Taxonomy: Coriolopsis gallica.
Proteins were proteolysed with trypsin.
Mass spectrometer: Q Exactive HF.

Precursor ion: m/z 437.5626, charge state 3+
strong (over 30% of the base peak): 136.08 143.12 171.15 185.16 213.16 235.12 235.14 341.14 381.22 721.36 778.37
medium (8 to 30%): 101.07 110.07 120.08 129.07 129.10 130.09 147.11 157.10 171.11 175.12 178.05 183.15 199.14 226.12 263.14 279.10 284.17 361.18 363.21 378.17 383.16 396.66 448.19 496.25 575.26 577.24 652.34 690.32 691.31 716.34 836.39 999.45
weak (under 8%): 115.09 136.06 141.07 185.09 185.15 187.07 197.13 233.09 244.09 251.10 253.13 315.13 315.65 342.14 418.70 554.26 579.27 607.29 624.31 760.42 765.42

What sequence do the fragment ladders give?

Converting the precursor at m/z 437.5626 (3+) to neutral mass gives 1309.666 Da.

The y series is read from the C-terminus and starts from water plus a proton (19.018):
y1 147.11: +128.09 = K
y2 284.17: +137.06 = H
y3 381.22: +97.05 = P
y4 496.25: +115.03 = D
y5 624.31: +128.06 = Q
y6 721.36: +97.05 = P
y7 836.39: +115.03 = D
y8 999.45: +163.06 = Y
From the final y ion to the full peptide (MH+): 311.22 = an unread stretch

Partial sequence: [gap 311.22]YDPQDPHK.

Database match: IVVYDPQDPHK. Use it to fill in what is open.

IVV weighs 311.221, for the gap of 311.22.
The peptide's calculated mass is 1309.667 Da.

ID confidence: 99%
What each peak is: 147.11 [y_1] | 284.17 [y_2] | 381.22 [y_3] | 496.25 [y_4] | 624.31 [y_5] | 721.36 [y_6] | 361.18 [y_6(2+)] | 836.39 [y_7] | 418.70 [y_7(2+)] | 999.45 [y_8] | 213.16 [b_2] | 129.10 [y_1-18] | 130.09 [y_1-17] | 363.21 [y_3-18] | 607.29 [y_5-17] | 185.16 [a_2] | 171.15 [internal-VV-28] | 199.14 [internal-VV] | 226.12 [internal-PQ] | 235.12 [internal-PH] | 235.14 [internal-VY-28] | 244.09 [internal-QD] | 251.10 [internal-YD-28] | 263.14 [internal-VY] | 279.10 [internal-YD] | 341.14 [internal-DPQ] | 378.17 [internal-VYD] | 575.26 [internal-PQDPH] | 101.07 [Q immonium] | 110.07 [H immonium] | 136.08 [Y immonium] | 342.14 [internal-DPQ iso1]